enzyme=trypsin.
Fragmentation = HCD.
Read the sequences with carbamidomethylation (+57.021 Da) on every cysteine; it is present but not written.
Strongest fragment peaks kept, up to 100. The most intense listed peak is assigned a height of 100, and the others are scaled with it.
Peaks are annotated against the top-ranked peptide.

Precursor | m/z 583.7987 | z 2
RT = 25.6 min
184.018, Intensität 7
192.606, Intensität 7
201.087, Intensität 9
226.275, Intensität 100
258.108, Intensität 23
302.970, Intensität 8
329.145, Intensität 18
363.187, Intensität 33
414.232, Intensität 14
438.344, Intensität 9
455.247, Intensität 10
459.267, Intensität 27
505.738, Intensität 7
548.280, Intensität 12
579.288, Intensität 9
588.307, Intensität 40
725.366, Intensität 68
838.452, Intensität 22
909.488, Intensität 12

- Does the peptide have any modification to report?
  None to report.

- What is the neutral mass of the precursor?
  First m/z − 1.00728, then × 2: 1165.583 Da.

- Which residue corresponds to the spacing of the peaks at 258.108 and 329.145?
  It works out to 71.037, which fits alanine (A) (residue mass 71.037).

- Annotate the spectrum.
  201.09 internal EA, 258.11 b3, 329.15 b4, 363.19 y7(2+), 455.25 y9(2+), 459.27 y5, 548.28 y11(2+), 579.29 b6, 588.31 y6, 725.37 y7, 838.45 y8, 909.49 y9

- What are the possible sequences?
  AGEALHEAAAAR, 99%

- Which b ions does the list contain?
  b3, b4 and b6.